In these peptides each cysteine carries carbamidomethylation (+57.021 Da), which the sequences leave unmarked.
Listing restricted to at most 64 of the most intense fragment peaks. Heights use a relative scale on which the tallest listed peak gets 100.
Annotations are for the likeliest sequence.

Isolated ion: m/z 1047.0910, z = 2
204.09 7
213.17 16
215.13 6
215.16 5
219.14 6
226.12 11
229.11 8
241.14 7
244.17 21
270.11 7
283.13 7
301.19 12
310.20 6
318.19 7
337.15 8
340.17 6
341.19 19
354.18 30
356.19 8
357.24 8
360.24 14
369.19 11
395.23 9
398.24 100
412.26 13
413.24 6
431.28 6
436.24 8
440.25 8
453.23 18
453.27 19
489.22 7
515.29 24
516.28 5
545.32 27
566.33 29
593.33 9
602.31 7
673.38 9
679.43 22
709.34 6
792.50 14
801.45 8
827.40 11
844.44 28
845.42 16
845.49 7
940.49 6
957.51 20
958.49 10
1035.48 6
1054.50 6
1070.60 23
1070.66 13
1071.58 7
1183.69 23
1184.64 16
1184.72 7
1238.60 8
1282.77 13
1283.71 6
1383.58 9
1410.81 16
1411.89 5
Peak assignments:
y2 +PK	244.17
y3 +G	301.19
y4 +P	398.24
y5 +F	545.32
y6 +Q	673.38
y8 +NG	844.44
y9 +I	957.51
y10 +L	1070.60
y11 +I	1183.69
y12 +V	1282.77
y13 +Q	1410.81
y8-NH3	827.40
y9-NH3	940.49
b5-H2O	440.25
internal PQQ	354.18
internal PQQVI	566.33
internal PQQVIL	679.43
Best hit: SVLGTPQQVILINGQFPGPK
Confidence: 99%
Modifications: none; Formula: C96H157N25O27; Theoretical neutral mass: 2092.1681 Da; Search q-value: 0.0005

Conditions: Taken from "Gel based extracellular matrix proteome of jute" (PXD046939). This sample is of Corchorus olitorius origin. The enzyme used for digestion was trypsin. Data were collected on TripleTOF 6600.